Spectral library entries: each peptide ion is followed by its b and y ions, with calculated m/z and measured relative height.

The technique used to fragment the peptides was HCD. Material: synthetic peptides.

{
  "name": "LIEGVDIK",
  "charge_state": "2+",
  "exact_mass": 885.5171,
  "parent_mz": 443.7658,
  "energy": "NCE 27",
  "Mz": [147.1128,227.1754,260.1969,356.2180,375.2238,387.2238,474.2922,512.3079,531.3137,627.3348,660.3563,740.4189,773.4404],
  "RelativeIntensity": [11,32,22,2,10,4,3,1,26,2,100,1,19],
  "ann": ["y1","b2","y2","b3","y3","y7++","y4","b5","y5","b6","y6","b7","y7"]
}

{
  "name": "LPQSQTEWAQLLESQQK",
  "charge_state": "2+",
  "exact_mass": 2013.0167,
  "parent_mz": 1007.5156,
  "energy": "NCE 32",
  "Mz": [147.1128,211.1441,275.1714,339.2027,403.2299,426.2347,490.2620,554.2933,619.3046,655.3409,732.3887,784.3835,845.4727,902.4472,950.9736,970.4629,973.5313,1041.5000,1044.5684,1169.5586,1230.6477,1282.6426,1359.6903,1395.7267,1460.7380,1524.7693,1588.7965,1675.8286,1803.8872],
  "RelativeIntensity": [12,29,30,28,13,22,100,24,74,11,56,16,41,2,38,10,30,10,52,21,41,11,21,4,28,2,8,21,5],
  "ann": ["y1","b2","y2","b3","y3","b4","y4","b5","y5","b6","y6","b7","y7","y15++","y16++","b8","y8","b9","y9","b10","y10","b11","y11","b12","y12","b13","y13","y14","y15"]
}

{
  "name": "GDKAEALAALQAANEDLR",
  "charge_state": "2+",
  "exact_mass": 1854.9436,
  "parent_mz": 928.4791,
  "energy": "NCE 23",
  "Mz": [175.1190,288.2030,372.1878,501.2303,532.2725,572.2675,646.3155,685.3515,717.3526,756.3887,788.3897,827.4258,842.4548,916.4483,940.5098,1029.5323,1068.5684,1100.5695,1139.6055,1171.6066,1210.6426,1284.6907,1484.7704,1568.7551],
  "RelativeIntensity": [14,82,16,32,8,46,35,88,58,84,73,56,29,95,82,78,48,100,15,100,26,41,12,26],
  "ann": ["y1","y2","b4","b5","y4","b6","y5","b7","y6","b8","y7","b9","y16++","y8","b10","y9","b11","y10","b12","y11","b13","y12","y14","b16"]
}

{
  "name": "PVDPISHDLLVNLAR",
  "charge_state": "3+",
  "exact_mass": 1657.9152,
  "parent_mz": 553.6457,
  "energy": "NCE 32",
  "Mz": [175.1190,197.1284,246.1561,312.1554,359.2401,373.6952,431.2087,473.2831,487.7507,522.2922,525.8063,544.2928,569.3224,572.3515,609.3243,625.8644,674.3908,685.4355,731.9042,746.3832,781.4385,798.5196,861.4101,913.5466,974.4942,1050.6055,1137.6375],
  "RelativeIntensity": [20,40,3,48,5,7,62,29,23,3,19,12,25,49,9,7,100,39,76,4,24,25,10,34,5,10,17],
  "ann": ["y1","b2","y2","b3","y3","b7++","b8++","y4","b9++","b5","y9++","b10++","y10++","y5","b6","y11++","y12++","y6","y13++","b7","y14++","y7","b8","y8","b9","y9","y10"]
}

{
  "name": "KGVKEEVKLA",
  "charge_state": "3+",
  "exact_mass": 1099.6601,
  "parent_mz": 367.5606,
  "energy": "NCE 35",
  "Mz": [186.1237,203.1390,207.1472,215.6548,271.6685,285.1921,331.2340,336.1898,385.7240,408.7449,413.2871,430.3024,449.7715,486.7899,506.3135,542.3297,559.3450,671.3723,688.3876,770.4407,816.4825,898.5356],
  "RelativeIntensity": [9,100,4,4,5,68,84,5,17,63,21,33,18,68,8,8,20,19,21,61,19,3],
  "ann": ["b2","y2","b4++","y4++","b5++","b3","y3","b6++","b7++","y7++","b4","y4","b8++","y9++","b9++","b5","y5","b6","y6","b7","y7","b8"]
}

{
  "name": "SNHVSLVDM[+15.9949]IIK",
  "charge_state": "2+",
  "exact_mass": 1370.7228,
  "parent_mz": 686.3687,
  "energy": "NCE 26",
  "Mz": [147.1128,202.0822,260.1969,339.1411,373.2809,438.2096,500.2318,520.3163,525.2416,556.7739,585.8312,613.3159,635.3433,638.3256,642.8527,734.4117,737.3940,847.4957,852.4210,934.5278,999.4564,1033.5962,1112.5405,1170.6552,1225.6245],
  "RelativeIntensity": [11,4,10,71,2,63,6,11,10,4,78,1,11,6,5,14,7,13,7,100,7,39,10,4,6],
  "ann": ["y1","b2","y2","b3","y3","b4","b9++","y4","b5","b10++","y10++","b11++","y5","b6","y11++","y6","b7","y7","b8","y8","b9","y9","b10","y10","b11"]
}

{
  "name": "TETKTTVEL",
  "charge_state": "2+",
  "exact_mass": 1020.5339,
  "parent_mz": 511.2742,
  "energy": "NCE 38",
  "Mz": [132.1019,231.0975,261.1445,332.1452,396.2291,460.2402,561.2878,662.3356,690.4033,761.4039,791.4509],
  "RelativeIntensity": [100,52,5,14,7,10,17,17,3,9,10],
  "ann": ["y1","b2","y2","b3","y7++","b4","b5","b6","y6","b7","y7"]
}

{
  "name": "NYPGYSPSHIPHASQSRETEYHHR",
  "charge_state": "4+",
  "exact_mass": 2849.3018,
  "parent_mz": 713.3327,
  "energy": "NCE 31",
  "Mz": [175.1190,278.1135,375.1663,578.9400,616.6347,662.3210,715.3320,723.6826,750.8505,752.6933,801.3647,807.0477,819.3800,826.0549,858.4058,867.9064,924.4484,1085.0203,1128.5363],
  "RelativeIntensity": [4,9,1,13,2,2,2,10,4,14,2,7,3,21,100,52,5,8,3],
  "ann": ["y1","b2","b3","y14+++","y15+++","y16+++","y11++","y18+++","y12++","y19+++","b21+++","y20+++","y13++","y21+++","y22+++","y14++","y15++","y18++","y19++"]
}